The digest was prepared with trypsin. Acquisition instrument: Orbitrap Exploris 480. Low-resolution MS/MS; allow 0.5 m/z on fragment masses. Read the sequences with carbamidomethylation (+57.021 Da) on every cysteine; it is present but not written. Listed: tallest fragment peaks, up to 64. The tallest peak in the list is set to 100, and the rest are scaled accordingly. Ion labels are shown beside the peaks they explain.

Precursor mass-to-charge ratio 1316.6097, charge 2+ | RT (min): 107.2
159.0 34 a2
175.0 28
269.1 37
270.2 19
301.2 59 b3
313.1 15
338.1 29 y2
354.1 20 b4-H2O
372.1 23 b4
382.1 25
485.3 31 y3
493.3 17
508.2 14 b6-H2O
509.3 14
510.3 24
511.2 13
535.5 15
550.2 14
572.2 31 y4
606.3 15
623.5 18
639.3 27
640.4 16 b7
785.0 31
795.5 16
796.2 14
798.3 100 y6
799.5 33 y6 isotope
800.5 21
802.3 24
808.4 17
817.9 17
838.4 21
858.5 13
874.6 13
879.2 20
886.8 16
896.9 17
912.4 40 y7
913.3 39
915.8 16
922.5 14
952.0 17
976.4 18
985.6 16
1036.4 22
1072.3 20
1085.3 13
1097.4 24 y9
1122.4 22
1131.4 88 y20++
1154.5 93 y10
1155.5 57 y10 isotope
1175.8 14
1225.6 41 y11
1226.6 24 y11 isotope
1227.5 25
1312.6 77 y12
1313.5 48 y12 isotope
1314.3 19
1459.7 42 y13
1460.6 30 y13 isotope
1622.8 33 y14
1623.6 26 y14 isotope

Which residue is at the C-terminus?
Arginine (R).

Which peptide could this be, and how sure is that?
SVNAPGNLQEYFSAGGQNPESFYR
Match confidence: 0.99

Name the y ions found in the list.
y2, y3, y4, y6, y7, y9, y10, y11, y12, y13, y14 and y20.

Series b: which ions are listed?
b3, b4 and b7.